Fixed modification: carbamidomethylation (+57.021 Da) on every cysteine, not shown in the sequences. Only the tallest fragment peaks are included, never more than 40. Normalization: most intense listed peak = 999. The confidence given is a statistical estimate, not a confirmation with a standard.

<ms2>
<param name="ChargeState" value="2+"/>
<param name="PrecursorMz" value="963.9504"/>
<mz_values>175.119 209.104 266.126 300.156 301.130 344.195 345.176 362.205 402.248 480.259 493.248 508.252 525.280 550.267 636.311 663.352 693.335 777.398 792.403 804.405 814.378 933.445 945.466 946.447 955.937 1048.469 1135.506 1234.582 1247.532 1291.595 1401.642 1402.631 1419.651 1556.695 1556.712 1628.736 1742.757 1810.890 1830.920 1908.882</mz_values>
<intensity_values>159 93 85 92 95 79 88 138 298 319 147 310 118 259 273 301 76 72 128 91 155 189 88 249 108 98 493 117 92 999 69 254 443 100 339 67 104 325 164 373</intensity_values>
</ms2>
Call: LADAHQGVSDETWDQVR (99%)
Chemical formula: C81H123N25O30
Monoisotopic mass: 1925.8868 Da
Error: -0.3 ppm
Protein's organism: Streptomyces rimosus
Peak identities:
- 175.119: y1
- 209.104: int AH
- 266.126: int HQ
- 300.156: b3
- 402.248: y3
- 480.259: a5
- 508.252: b5
- 636.311: b6
- 693.335: b7
- 792.403: b8
- 804.405: y6
- 814.378: y14++
- 933.445: y7
- 1048.469: y8
- 1135.506: y9
- 1234.582: y10
- 1291.595: y11
- 1401.642: y12-H2O
- 1402.631: y12-NH3
- 1419.651: y12
- 1556.712: y13

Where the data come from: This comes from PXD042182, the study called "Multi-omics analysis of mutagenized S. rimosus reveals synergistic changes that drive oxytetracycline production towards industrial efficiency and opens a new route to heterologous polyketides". Sample source (organism): Streptomyces rimosus subsp. rimosus. Experimental condition: material: cells. The protease used was trypsin. Instrument for these spectra: Q Exactive HF. Note that fragments of known charge are reported as if singly charged.